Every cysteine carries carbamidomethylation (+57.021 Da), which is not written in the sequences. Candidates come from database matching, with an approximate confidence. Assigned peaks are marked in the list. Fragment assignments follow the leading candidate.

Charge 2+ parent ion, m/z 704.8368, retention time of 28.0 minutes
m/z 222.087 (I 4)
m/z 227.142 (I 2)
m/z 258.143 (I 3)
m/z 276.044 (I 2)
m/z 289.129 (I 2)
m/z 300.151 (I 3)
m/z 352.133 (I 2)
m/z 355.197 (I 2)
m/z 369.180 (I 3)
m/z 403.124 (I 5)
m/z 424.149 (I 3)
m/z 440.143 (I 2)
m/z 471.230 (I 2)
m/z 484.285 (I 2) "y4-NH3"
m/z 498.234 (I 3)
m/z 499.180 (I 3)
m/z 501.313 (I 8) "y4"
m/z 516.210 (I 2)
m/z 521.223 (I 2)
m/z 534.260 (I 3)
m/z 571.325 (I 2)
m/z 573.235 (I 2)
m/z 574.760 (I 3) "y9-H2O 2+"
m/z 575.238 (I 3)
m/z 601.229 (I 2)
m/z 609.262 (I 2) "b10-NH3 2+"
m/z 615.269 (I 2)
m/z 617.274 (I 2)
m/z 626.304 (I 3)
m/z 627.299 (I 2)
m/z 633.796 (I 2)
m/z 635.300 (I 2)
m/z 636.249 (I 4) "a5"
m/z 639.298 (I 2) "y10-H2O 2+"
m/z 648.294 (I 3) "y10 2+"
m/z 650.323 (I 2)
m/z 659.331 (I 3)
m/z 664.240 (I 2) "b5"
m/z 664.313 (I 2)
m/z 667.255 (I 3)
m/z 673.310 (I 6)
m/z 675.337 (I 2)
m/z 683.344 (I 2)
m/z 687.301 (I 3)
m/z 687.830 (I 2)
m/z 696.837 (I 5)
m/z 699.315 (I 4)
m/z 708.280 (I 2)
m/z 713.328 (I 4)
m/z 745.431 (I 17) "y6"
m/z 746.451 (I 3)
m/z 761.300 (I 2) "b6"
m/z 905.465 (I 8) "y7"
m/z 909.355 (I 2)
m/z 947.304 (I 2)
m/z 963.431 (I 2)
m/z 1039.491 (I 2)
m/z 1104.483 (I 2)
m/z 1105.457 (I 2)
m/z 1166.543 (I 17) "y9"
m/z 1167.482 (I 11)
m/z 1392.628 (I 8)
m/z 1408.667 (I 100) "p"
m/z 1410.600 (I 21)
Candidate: LETCCPFPTKR
Probability: 0.99
Other contenders: n/a
PTMs: only the fixed ones
Molecular formula: C60H97N17O18S2
Calculated mass: 1407.6639 Da
Explained intensity: 51%
Neutral mass: 1407.659 Da
Order not fixed by the main ion series: T3-C4, P8-R11

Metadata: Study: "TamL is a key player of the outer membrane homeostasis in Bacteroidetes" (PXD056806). In terms of species, the sample is from Flavobacterium johnsoniae. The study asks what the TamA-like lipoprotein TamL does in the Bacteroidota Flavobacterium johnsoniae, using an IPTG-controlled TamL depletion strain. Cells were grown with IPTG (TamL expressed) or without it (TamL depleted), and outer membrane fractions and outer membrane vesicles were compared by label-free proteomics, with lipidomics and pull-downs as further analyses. The sample: medium: CYE medium. The peptides result from digestion with trypsin. Instrument | timsTOF Pro.